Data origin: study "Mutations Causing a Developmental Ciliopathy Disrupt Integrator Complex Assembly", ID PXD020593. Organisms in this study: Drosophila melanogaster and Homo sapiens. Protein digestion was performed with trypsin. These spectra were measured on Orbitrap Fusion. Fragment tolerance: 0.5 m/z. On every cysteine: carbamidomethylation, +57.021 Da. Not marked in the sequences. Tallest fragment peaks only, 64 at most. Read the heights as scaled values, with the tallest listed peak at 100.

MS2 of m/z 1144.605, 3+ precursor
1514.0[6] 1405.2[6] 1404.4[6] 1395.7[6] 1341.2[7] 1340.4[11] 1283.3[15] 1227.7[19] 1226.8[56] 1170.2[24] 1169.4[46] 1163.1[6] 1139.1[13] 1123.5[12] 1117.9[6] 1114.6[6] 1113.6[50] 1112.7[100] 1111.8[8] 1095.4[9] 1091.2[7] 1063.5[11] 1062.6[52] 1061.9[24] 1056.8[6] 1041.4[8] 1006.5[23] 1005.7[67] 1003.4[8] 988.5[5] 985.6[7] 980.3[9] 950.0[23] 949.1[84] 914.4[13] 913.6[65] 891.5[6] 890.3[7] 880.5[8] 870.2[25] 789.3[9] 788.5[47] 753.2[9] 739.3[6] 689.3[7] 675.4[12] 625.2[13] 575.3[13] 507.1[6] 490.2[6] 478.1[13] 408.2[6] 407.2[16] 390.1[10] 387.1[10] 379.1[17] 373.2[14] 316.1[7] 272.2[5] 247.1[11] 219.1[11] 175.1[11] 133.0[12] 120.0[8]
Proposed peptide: VFCAM(ox)QNLDITLLASYPEAEIRPVLPSLVR 99%
Mods: oxidation on M5; Chemical formula: C154H251N39O45S2; Monoisotopic mass: 3430.7993 Da; Bond coverage: 21 of 29; Protein match: Integrator complex subunit 2 (IntS2, Q9VX31); Measured neutral mass: 3430.793 Da; Residues whose order the peaks leave open: P17-E18, A19-E20, I21-R22, P23-S27, L28-V29
Peak assignments: [(175.1, "y1"), (387.1, "y3"), (880.5, "y8"), (575.3, "y10^2"), (675.4, "y12^2"), (788.5, "y14^2"), (870.2, "y15^2"), (913.6, "y16^2"), (949.1, "y17^2"), (1005.7, "y18^2"), (1061.9, "y19^2"), (1112.7, "y20^2"), (1169.4, "y21^2"), (1226.8, "y22^2"), (1283.3, "y23^2"), (1340.4, "y24^2"), (1404.4, "y25^2"), (985.6, "y26^3"), (1111.8, "y29^3"), (247.1, "b2"), (407.2, "b3"), (478.1, "b4"), (625.2, "b5"), (753.2, "b6"), (980.3, "b8"), (1095.4, "b9"), (219.1, "a2"), (379.1, "a3"), (120.0, "imm F"), (408.2, "b3 isotope")]